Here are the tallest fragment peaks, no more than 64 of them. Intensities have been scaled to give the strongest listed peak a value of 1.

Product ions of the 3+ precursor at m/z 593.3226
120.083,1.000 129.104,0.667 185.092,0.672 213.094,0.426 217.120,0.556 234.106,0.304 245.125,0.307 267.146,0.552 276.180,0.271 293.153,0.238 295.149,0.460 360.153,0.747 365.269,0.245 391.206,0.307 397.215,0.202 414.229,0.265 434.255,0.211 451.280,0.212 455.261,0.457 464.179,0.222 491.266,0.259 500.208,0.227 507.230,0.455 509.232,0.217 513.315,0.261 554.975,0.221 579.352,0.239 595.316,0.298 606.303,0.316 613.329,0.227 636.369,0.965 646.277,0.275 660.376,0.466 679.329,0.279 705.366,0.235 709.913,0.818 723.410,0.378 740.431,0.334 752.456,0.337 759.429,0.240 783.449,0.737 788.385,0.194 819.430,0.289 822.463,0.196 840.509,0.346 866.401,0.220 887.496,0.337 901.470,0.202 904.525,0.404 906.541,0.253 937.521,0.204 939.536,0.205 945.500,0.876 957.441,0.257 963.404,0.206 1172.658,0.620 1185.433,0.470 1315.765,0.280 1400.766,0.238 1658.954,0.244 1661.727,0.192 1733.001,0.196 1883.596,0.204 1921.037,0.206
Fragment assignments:
F immonium 120.083
a2 185.092
y2 234.106
b3 360.153
int(PFFV) 491.266
b4 507.230
b5 606.303
y12(2+) 636.369
y6 660.376
b6 705.366
y13(2+) 709.913
y7 759.429
y14(2+) 783.449
y9 945.500
y11 1172.658
y13-18 1400.766
Top hit: DPFFVVKGEVQKAVNT
Confidence: 99%
Alternative assignments: -
Modified residues: none
Calculated mass: 1776.9410 Da
Matched intensity: 39%
Bonds covered: 9 of 15
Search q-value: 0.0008

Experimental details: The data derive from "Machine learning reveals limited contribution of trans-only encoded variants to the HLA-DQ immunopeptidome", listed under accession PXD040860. Organism(s): Homo sapiens. The sample: run type: fraction series; strain: IHW09043; material: HLA-homozygous B lymphoblastoid cells; medium: RPMI with 15% fetal bovine serum and sodium pyruvate; extract: HLA-DQ-bound peptides (SPVL3 antibody affinity eluate); fraction: RP-HPLC fraction 22. The analysis was done without digesting the sample with a protease. Instrument used: TripleTOF 5600.